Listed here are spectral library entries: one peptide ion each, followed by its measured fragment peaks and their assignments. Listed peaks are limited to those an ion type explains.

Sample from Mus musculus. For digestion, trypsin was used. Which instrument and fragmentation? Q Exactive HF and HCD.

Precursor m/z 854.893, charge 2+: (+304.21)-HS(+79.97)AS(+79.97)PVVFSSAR
157.109: I = 71 (y1-H2O)
158.093: I = 103 (y1-NH3)
175.119: I = 389 (y1)
246.156: I = 62 (y2)
305.215: I = 346 (tag ion)
333.188: I = 79 (y3)
414.279: I = 332 (a1)
420.221: I = 154 (y4)
442.274: I = 475 (b1)
511.295: I = 326 (b2-H3PO4)
549.279: I = 74 (y5-H2O)
550.262: I = 76 (y5-NH3)
567.290: I = 263 (y5)
582.332: I = 135 (b3-H3PO4)
666.358: I = 154 (y6)
844.469: I = 87 (y8-H2O)
862.479: I = 1000 (y8)
931.501: I = 133 (y9-H3PO4)
1002.539: I = 193 (y10-H3PO4)
How sure: high

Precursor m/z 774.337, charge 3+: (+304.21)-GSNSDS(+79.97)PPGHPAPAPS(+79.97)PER
141.103: I = 44 (internal-PA-CO)
169.097: I = 77 (internal-PA)
175.119: I = 218 (y1)
235.119: I = 53 (internal-HP)
252.135: I = 39 (internal-PPG)
292.141: I = 47 (internal-PGH)
337.187: I = 38 (internal-PAPA)
362.237: I = 40 (b1)
368.193: I = 47 (y7-H3PO4++)
384.189: I = 42 (y3-NH3)
389.194: I = 125 (internal-PPGH)
401.215: I = 250 (y3)
449.268: I = 40 (b2)
557.284: I = 45 (internal-PPGHPA)
563.312: I = 126 (b3)
567.290: I = 231 (y5-H3PO4)
611.793: I = 99 (b10-H3PO4++)
646.332: I = 149 (y13-H3PO4++)
650.345: I = 102 (b4)
735.380: I = 383 (y7-H3PO4)
765.371: I = 111 (b5)
806.419: I = 71 (y8-H3PO4)
834.393: I = 294 (b6-H3PO4)
903.470: I = 1000 (y9-H3PO4)
931.445: I = 91 (b7-H3PO4)
1001.445: I = 32 (y9)
1085.520: I = 100 (b9-H3PO4)
1097.551: I = 53 (y11-H3PO4)
1194.603: I = 52 (y12-H3PO4)
How sure: high

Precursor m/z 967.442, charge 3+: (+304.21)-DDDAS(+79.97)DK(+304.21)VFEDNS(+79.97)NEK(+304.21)
305.215: I = 664 (tag ion)
420.242: I = 548 (b1)
451.321: I = 857 (y1)
535.269: I = 572 (b2)
562.352: I = 94 (y2-H2O)
580.364: I = 187 (y2)
650.296: I = 1000 (b3)
669.347: I = 242 (b7-H3PO4++)
677.379: I = 52 (y3-NH3)
694.406: I = 258 (y3)
718.880: I = 186 (b8-H3PO4++)
721.331: I = 130 (b4)
763.429: I = 277 (y4-H3PO4)
790.355: I = 170 (b5-H3PO4)
792.415: I = 114 (b9-H3PO4++)
877.471: I = 463 (y5-H3PO4)
900.495: I = 65 (y10-H3PO4++)
905.383: I = 558 (b6-H3PO4)
914.450: I = 135 (b11-H3PO4++)
971.473: I = 78 (b12-H3PO4++)
992.497: I = 178 (y6-H3PO4)
1121.540: I = 106 (y7-H3PO4)
1268.609: I = 141 (y8-H3PO4)
1367.677: I = 62 (y9-H3PO4)
1827.891: I = 52 (b11-H3PO4)
How sure: high